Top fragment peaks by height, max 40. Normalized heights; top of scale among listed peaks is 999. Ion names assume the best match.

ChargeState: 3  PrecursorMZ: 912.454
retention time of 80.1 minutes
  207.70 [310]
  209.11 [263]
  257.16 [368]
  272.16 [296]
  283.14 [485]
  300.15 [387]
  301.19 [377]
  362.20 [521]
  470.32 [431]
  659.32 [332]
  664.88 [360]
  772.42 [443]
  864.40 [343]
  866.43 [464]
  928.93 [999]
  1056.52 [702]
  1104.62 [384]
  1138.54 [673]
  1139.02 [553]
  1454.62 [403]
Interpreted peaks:
300.15 internal LGE
362.20 y3
864.40 b17++
928.93 b18++
1056.52 b10
Suggested sequence: GLRGDADTNRDGEVTLGELAAYVSQK
How sure: toss-up, 60%
Runners-up: none
Neutral mass: 2734.340 Da

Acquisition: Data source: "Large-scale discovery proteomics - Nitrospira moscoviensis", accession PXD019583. The sample material stems from Nitrospira moscoviensis. Conditions of this sample: run type: fraction series; strain: M-1; genome: NZ_CP011801.1; material: cells; medium: NOB mineral salts medium with nitrite; setting: membrane bioreactor, steady state; extract: soluble protein fraction, high pH reversed-phase fractionated; fraction: high pH fraction 6. The digest was prepared with trypsin. The measurements were made on Q Exactive.